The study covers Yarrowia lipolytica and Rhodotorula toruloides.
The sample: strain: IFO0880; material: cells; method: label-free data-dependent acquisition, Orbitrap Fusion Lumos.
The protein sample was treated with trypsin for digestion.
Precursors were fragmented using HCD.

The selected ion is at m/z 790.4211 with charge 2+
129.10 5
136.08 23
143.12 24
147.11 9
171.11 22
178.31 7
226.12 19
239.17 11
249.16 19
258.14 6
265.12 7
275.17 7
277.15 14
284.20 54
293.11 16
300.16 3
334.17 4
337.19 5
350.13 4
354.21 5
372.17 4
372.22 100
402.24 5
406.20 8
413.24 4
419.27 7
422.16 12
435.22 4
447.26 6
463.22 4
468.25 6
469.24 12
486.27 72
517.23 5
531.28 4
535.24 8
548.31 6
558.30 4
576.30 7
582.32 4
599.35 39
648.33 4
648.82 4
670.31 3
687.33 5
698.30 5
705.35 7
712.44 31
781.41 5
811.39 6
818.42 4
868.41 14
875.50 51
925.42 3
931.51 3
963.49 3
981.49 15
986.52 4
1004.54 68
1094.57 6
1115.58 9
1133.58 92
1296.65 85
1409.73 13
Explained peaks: 147.11 y1 | 275.17 y2 | 372.22 y3 | 486.27 y4 | 599.35 y5 | 712.44 y6 | 875.50 y7 | 1004.54 y8 | 1133.58 y9 | 1296.65 y10 | 648.82 y10++ | 1409.73 y11 | 171.11 b2 | 284.20 b3 | 447.26 b4 | 576.30 b5 | 705.35 b6 | 868.41 b7 | 981.49 b8 | 1094.57 b9 | 129.10 y1-H2O | 258.14 y2-NH3 | 354.21 y3-H2O | 468.25 y4-H2O | 469.24 y4-NH3 | 582.32 y5-NH3 | 986.52 y8-H2O | 1115.58 y9-H2O | 558.30 b5-H2O | 687.33 b6-H2O | 963.49 b8-H2O | 143.12 a2 | 419.27 a4 | 548.31 a5 | 781.41 prec-H2O++ | 226.12 internal PQ | 249.16 internal LY-CO | 265.12 internal YE-CO | 277.15 internal LY | 293.11 internal YE | 406.20 internal LYE | 422.16 internal YEE | 535.24 internal LYEE | 136.08 immonium Y
Best candidate: GLLYEEYLLNPQK 0.99
Chemical formula: C74H114N16O22
Calculated monoisotopic mass: 1578.8294 Da
Error: -1.1 ppm
Bonds covered: 11 of 12
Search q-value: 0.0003
Observed mass: 1578.828 Da
Order not shown by the fragments: G1-L2